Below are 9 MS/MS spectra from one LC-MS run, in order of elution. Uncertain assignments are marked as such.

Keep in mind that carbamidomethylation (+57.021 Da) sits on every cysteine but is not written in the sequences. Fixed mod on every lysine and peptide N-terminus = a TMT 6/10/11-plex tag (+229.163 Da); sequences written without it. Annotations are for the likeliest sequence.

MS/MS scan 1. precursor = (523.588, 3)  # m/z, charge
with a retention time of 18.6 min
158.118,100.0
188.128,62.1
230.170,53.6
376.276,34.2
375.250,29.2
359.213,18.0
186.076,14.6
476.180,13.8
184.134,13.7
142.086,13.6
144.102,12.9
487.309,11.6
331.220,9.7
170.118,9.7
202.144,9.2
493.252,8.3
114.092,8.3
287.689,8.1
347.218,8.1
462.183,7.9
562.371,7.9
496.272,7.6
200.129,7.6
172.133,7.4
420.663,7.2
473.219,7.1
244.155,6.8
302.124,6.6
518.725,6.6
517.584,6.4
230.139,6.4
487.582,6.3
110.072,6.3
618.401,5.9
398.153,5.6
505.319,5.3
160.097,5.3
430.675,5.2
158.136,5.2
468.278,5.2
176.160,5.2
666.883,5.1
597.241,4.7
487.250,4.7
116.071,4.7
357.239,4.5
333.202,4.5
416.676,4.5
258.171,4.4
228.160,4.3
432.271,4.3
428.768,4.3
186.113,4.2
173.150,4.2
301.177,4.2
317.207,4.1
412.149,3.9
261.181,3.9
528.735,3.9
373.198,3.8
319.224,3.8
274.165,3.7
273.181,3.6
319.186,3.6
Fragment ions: imm(H) (110.072), cleaved tag (230.170), y2-H2O^2 (244.155), a1 (331.220), b1 (359.213), y1 (376.276), b4^2 (412.149), a2 (468.278), b5^2 (476.180), y2-H2O (487.309), b2 (496.272), y2 (505.319), precursor-H2O^3 (517.584), y6-NH3^2 (528.735), b7^2 (597.241), y3 (618.401)
Possible identities: {"EHCEQLEK, carrying a calcium ion in place of two protons (+37.947 Da) at an undetermined site": "90%"}
Species: Mus musculus
Precursor neutral mass: 1567.742 Da

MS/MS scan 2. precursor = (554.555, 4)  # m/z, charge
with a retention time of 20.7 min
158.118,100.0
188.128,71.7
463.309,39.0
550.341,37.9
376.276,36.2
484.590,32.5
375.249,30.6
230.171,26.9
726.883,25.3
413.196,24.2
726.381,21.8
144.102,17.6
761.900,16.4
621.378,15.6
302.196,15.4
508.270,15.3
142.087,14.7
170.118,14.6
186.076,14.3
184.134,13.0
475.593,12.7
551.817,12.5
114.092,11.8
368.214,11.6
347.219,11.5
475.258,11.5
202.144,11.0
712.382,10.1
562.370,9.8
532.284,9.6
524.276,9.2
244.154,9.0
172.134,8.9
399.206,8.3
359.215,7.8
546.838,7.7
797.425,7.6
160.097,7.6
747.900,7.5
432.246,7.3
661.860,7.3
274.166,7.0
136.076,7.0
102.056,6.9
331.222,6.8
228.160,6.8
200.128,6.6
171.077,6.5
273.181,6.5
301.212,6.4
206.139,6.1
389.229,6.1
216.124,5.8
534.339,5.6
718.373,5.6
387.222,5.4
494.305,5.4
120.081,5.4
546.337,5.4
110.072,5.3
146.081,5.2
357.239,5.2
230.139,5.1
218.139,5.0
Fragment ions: imm(E) (102.056), imm(Y) (136.076), cleaved tag (230.171), a1 (331.222), b1 (359.215), b5^3 (368.214), y1 (376.276), b6^3 (387.222), y2 (463.309), b8^3 (484.590), b4^2 (494.305), b9^3 (508.270), y3 (550.341), b5^2 (551.817), y4 (621.378), b7^2 (661.860), b8^2 (726.381), b8^2 iso1 (726.883), b9^2 (761.900), b10^2 (797.425)
Possible identities: {"EKRDDGYEAAASSK picked at isotope +1": "99%"}
Mods: only the fixed ones
Matched intensity: 38%
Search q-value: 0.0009
Species: Mus musculus
Precursor neutral mass: 2214.191 Da (M+1 peak)

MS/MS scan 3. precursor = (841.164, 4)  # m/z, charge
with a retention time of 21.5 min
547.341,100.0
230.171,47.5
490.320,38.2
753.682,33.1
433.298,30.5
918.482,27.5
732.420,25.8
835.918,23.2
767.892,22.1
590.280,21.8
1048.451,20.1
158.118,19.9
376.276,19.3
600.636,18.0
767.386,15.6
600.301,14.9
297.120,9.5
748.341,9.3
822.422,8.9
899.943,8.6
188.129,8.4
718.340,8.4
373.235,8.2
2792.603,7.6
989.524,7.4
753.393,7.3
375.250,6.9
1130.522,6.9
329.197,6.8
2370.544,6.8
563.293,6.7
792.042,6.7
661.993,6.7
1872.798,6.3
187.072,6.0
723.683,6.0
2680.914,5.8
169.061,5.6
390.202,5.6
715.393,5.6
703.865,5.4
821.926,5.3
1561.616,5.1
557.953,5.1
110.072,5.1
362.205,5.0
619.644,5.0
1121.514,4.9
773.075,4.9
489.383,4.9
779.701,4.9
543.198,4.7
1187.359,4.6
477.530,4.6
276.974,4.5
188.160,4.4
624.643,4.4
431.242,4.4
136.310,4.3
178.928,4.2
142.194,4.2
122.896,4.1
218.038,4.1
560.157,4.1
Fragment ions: imm(H) (110.072), int GE-H2O (169.061), int GE (187.072), cleaved tag (230.171), a1 (362.205), y1 (376.276), b1 (390.202), y2 (433.298), y3 (490.320), y4 (547.341), b3 (590.280), b12^3 (600.301), b12^3 iso1 (600.636), b14^3 (661.993), y6-NH3 (715.393), b4 (718.340), y6 (732.420), b16^3 (753.682), b10^2 (767.386), b10^2 iso1 (767.892), b11^2 (835.918), b12^2 (899.943), y8 (918.482), y9 (989.524), b8 (1048.451), b16-NH3^2 (1121.514)
Possible identities: {"CAEQGASDKQHQGQCDLAGEGQGGGK picked at isotope +1": "98%"}
Mods: only the fixed ones
Matched intensity: 69%
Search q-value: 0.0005
Species: Mus musculus
Precursor neutral mass: 3360.627 Da (M+1 peak)

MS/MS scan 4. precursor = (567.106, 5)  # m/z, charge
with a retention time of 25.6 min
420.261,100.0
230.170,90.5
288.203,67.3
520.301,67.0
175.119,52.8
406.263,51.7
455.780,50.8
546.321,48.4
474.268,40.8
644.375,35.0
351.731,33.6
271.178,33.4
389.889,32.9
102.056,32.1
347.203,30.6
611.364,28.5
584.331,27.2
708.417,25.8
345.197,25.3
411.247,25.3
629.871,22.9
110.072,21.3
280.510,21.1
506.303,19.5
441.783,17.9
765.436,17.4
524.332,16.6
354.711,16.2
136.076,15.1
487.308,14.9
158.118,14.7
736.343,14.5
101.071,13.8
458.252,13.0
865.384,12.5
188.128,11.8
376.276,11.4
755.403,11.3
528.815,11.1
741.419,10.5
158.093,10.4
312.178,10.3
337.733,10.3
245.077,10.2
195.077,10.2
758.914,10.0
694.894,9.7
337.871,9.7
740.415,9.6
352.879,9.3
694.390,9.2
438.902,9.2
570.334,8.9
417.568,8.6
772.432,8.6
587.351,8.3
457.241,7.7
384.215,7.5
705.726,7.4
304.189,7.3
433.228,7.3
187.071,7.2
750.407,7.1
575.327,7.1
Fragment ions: imm(Q) (101.071), imm(E) (102.056), imm(H) (110.072), y1-NH3 (158.093), y1 (175.119), int GE (187.071), cleaved tag (230.170), y2-NH3 (271.178), b3^3 (280.510), y2 (288.203), b4^3 (304.189), b1 (345.197), b5^3 (347.203), b2^2 (351.731), b6^3 (389.889), b3^2 (420.261), b7^3 (438.902), b4^2 (455.780), y4-NH3 (457.241), y4 (474.268), int EK (487.308), b5^2 (520.301), b6-H2O^2 (575.327), b6^2 (584.331), y5 (587.351), y9^2 (629.871), y6 (644.375), y10^2 (694.390), y10^2 iso1 (694.894), y7-NH3 (755.403), y11^2 (758.914), y7 (772.432)
Possible identities: {"DKHAEQM[Oxidation]EEKEQGLGELR picked at isotope +1": "99%"}
Mods: oxidation on M7
Matched intensity: 65%
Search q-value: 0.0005
Species: Mus musculus
Precursor neutral mass: 2830.494 Da (M+1 peak)

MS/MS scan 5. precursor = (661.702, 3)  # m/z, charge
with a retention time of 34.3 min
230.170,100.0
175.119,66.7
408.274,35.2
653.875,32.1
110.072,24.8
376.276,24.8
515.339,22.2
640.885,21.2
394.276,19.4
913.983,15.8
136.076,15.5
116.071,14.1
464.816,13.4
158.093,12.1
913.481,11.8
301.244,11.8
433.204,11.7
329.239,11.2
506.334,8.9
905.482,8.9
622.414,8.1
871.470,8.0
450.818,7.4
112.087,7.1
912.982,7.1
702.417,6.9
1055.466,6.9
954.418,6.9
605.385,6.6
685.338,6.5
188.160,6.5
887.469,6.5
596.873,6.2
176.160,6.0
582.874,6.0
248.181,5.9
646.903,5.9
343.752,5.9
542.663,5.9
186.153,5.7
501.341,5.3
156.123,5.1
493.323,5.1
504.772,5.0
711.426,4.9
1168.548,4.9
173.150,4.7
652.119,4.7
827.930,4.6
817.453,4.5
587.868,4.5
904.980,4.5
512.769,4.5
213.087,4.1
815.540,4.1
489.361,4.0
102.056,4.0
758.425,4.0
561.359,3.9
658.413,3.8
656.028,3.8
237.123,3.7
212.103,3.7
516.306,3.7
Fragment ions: imm(E) (102.056), imm(R-NH3) (112.087), imm(Y) (136.076), y1-NH3 (158.093), y1 (175.119), cleaved tag (230.170), a1 (301.244), b1 (329.239), b2^2 (343.752), b3^2 (408.274), y3 (433.204), b4^2 (464.816), b5-H2O^2 (506.334), b5^2 (515.339), b6-H2O^2 (587.868), b6^2 (596.873), precursor-NH3^3 (656.028), b8-H2O^2 (702.417), b8^2 (711.426), b3 (815.540), y11^2 (827.930), y7 (954.418), y8 (1055.466), y9 (1168.548)
Possible identities: {"VKELTYQTEE[Methyl]DR": "75%", "VKELTYQTEED[Methyl]R": "10%"}
Precursor neutral mass: 1982.084 Da

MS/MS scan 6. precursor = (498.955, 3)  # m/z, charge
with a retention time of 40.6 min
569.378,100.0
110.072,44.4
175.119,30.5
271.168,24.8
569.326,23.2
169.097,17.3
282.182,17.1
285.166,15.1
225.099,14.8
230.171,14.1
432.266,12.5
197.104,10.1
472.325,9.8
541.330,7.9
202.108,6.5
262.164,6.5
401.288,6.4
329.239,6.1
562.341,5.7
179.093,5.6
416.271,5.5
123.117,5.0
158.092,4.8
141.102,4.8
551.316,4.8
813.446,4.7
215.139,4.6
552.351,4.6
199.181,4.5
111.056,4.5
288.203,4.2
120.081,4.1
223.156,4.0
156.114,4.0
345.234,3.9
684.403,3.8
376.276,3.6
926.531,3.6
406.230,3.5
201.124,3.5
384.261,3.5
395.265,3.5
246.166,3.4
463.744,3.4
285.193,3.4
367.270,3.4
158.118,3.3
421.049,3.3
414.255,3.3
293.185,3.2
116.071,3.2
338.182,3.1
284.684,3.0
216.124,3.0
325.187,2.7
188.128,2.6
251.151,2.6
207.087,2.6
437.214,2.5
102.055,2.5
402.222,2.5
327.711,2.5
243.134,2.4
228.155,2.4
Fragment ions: imm(E) (102.055), imm(H) (110.072), int PA-CO (141.102), y1-NH3 (158.092), int PA (169.097), y1 (175.119), int IE-CO (215.139), y4-NH3^2 (228.155), cleaved tag (230.171), int IE (243.134), int PAL (282.182), b3^2 (285.166), y5^2 (285.193), y2 (288.203), b1 (329.239), y3-NH3 (384.261), int PALI (395.265), y3 (401.288), b5^2 (406.230), b2 (416.271), b6^2 (463.744), y4 (472.325), a3 (541.330), b3-H2O (551.316), y5-NH3 (552.351), b3 (569.326), y5 (569.378), y6 (684.403), y7 (813.446), y8 (926.531)
Possible identities: {"VSH[Oxidation]IEDPALIR": "55%"}
Precursor neutral mass: 1493.843 Da

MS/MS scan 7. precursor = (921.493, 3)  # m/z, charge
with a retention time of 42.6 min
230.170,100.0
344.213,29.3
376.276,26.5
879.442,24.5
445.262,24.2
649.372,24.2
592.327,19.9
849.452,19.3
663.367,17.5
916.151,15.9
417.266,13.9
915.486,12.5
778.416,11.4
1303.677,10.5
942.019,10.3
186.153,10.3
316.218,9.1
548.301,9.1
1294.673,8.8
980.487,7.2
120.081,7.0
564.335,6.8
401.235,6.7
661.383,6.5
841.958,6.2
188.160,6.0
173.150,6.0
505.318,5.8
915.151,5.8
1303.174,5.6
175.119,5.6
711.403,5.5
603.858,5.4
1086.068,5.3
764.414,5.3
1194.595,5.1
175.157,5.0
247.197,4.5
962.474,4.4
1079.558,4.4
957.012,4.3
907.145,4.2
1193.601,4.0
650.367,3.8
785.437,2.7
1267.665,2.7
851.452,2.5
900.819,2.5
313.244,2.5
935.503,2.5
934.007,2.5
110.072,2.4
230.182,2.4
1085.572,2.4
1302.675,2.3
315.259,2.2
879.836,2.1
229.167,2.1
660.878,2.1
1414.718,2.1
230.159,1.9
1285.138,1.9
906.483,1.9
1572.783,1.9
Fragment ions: imm(F) (120.081), cleaved tag (230.170), a1 (316.218), b1 (344.213), y1 (376.276), a2 (417.266), b2 (445.262), y2 (505.318), a3 (564.335), b3 (592.327), y7^2 (603.858), y4 (649.372), y8^2 (660.878), y8^2 iso1 (661.383), b4 (663.367), y9^2 (711.403), b5 (764.414), y5 (778.416), y11^2 (841.958), y6 (849.452), a6 (851.452), b6 (879.442), precursor-H2O^3 (915.151), precursor-NH3^3 (915.486), y13^2 (942.019), b13^2 (957.012), b7-H2O (962.474), b7 (980.487), b8 (1079.558), b16^2 (1085.572), b16^2 iso1 (1086.068), b9 (1193.601), b9 iso1 (1194.595)
Possible identities: {"NTFATDTVNFTNKAEGSEK picked at isotope +1": "99%"}
Mods: only the fixed ones
Matched intensity: 76%
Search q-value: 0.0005
Species: Mus musculus
Precursor neutral mass: 2761.457 Da (M+1 peak)

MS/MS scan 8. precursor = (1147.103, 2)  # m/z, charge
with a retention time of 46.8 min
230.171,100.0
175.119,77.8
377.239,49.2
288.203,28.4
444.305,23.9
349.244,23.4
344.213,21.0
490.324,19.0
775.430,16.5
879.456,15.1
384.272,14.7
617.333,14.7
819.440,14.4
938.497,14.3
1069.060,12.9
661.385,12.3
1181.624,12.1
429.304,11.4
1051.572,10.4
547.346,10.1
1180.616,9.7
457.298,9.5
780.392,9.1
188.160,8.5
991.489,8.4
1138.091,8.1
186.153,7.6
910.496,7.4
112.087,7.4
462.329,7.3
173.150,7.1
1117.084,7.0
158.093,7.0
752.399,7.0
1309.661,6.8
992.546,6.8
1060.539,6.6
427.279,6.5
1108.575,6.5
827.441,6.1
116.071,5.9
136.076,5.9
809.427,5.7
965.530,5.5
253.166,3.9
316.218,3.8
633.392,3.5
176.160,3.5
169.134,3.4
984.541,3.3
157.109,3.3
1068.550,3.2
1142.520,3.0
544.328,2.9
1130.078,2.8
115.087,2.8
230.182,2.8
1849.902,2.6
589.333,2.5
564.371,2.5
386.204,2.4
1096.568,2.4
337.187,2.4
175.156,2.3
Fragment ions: imm(R-NH3) (112.087), imm(Y) (136.076), y1-H2O (157.109), y1-NH3 (158.093), y1 (175.119), cleaved tag (230.171), a1 (349.244), b1 (377.239), y3-NH3 (427.279), y3 (444.305), a2 (462.329), b2 (490.324), b3 (547.346), a4 (633.392), b4 (661.385), b5 (775.430), a6 (910.496), b6 (938.497), y9-H2O (965.530), b7 (1051.572), precursor-NH3^2 (1138.091), b8 (1180.616), b8 iso1 (1181.624), b9 (1309.661)
Possible identities: {"FLGNNYLEEGPVGNDIRR picked at isotope +1": "99%"}
Mods: only the fixed ones
Matched intensity: 61%
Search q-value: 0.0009
Species: Mus musculus
Precursor neutral mass: 2292.191 Da (M+1 peak)

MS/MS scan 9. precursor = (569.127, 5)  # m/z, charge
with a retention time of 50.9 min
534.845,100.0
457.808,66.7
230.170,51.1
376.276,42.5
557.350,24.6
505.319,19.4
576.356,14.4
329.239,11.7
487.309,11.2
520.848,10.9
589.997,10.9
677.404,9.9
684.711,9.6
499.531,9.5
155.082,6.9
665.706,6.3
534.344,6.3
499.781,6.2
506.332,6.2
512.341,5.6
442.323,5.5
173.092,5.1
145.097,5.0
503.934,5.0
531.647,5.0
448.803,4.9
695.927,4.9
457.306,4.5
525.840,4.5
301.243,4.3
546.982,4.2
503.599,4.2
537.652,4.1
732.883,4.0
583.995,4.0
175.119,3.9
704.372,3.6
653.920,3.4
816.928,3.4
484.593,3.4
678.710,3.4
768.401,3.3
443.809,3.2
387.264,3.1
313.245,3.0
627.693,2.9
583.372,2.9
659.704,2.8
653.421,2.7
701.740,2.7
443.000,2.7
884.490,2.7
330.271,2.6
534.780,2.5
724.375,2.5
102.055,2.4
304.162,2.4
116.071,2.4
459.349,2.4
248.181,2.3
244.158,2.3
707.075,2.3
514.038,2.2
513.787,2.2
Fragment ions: imm(E) (102.055), int TA-CO (145.097), int PG (155.082), int TA (173.092), cleaved tag (230.170), y2-H2O^2 (244.158), a1 (301.243), b1 (329.239), y1 (376.276), b2 (442.323), b4-H2O^2 (448.803), b4^2 (457.808), y2-H2O (487.309), y2 (505.319), b5^2 (506.332), int KPG (512.341), b6-H2O^2 (525.840), b6^2 (534.845), b3 (557.350), y3 (576.356), b7^2 (583.372), y4 (677.404), b10^2 (695.927), b13^2 (884.490)
Possible identities: {"VLDKPGPPAGPLEINGLTAEK + a calcium ion in place of two protons (+37.947 Da) (site open)": "90%"}
Species: Mus musculus
Precursor neutral mass: 2840.599 Da

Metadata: Source organism: Mus musculus. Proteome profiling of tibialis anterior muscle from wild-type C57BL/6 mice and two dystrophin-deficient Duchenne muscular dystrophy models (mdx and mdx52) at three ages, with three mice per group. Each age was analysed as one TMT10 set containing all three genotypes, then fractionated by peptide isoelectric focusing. Conditions of this sample: strain: C57BL/6 background; material: tibialis anterior muscle; health: mixed: healthy and Duchenne muscular dystrophy models; time: 16 weeks of age; multiplexed genotypes: wild type, mdx, mdx52 (3 mice each); fraction: IEF fraction 64. Digestion: trypsin. Acquisition: HCD on Q Exactive.